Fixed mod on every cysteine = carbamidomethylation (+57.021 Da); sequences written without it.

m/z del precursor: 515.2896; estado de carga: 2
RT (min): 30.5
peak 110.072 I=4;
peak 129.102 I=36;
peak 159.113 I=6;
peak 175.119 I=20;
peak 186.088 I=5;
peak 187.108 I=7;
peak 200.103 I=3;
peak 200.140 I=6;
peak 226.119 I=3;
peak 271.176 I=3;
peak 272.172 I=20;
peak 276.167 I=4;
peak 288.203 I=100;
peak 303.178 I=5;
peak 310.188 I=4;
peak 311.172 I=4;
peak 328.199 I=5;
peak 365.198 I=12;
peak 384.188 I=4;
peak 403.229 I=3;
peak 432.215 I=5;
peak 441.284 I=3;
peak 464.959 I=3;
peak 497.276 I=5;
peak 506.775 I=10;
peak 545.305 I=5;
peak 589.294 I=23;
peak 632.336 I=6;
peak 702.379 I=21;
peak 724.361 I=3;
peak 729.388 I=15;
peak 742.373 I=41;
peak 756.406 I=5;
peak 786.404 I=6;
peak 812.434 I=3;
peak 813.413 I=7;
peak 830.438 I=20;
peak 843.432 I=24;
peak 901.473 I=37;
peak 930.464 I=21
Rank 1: KAQLGEDIR [0.99]
Modified residues: none | Formula: C43H76N14O15 | Theoretical neutral mass: 1028.5615 Da | Precursor error: +3.1 ppm | Explained intensity: 61% | Cleavages seen: 7 of 8 | Protein: Protein TFG (TFG, Q92734) | Residues: 14-22 | Neutral mass: 1028.565 Da | Stretches of unproven order: G5-E6
Ions assigned: 175.119 = y1; 200.103 = internal AQ; 200.140 = b2; 271.176 = y2-NH3; 288.203 = y2; 310.188 = b3-H2O; 311.172 = b3-NH3; 328.199 = b3; 403.229 = y3; 441.284 = b4; 506.775 = p-NH3(2+); 589.294 = y5; 702.379 = y6; 724.361 = b7-H2O; 742.373 = b7; 812.434 = y7-H2O; 813.413 = y7-NH3; 830.438 = y7; 901.473 = y8

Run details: The sample is from Homo sapiens. Ion dissociation was performed by HCD.